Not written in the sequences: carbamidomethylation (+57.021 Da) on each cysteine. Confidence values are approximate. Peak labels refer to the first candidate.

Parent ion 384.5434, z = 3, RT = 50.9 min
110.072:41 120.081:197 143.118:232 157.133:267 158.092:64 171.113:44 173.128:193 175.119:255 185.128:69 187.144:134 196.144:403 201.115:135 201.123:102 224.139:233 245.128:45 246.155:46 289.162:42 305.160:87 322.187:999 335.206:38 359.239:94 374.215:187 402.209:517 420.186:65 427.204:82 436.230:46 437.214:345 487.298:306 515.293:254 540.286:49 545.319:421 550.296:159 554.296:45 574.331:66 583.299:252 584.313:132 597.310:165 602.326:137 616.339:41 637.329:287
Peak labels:
- 322.19: y2+
- 402.21: b4+
- 437.21: y3+
- 487.30: a5+
- 637.33: y5+
- 175.12: y1+
- 515.29: b5+
- 120.08: F immonium
- 173.13: int(SI-CO)
- 374.22: a4+
- 550.30: y4+
- 602.33: b6+
- 584.31: b6-H2O+
- 201.12: int(SI)
- 305.16: y2-NH3+
- 574.33: a6+
- 420.19: y3-NH3+
- 158.09: b3++
Peptide call: RTGSISLDFR (confidence 0.99)
Modifications: none
Formula: C49H82N16O16
Intensity explained: 60%
Bond coverage: 7 of 9
Neutral mass: 1150.608 Da
Residues the ladder does not order: R1-G3

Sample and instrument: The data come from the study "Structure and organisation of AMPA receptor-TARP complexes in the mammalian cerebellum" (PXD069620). organism=Sus scrofa domesticus. Synaptosomes were solubilised in digitonin or LMNG, with optional anti-GluA2 pre-depletion, then GluA4 complexes were purified by nanobody. Eluates were reduced, alkylated and trypsin-digested, then desalted on stage tips. Nano-LC C18 Q Exactive Plus DDA top15; MaxQuant LFQ/iBAQ. The sample: material: cerebellar synaptosome AMPA receptor complexes; treatment: GluA4 nanobody (Nb74) pull-down. The enzyme used for digestion was trypsin. Peptides were fragmented with HCD and the spectra were recorded on Q Exactive Plus.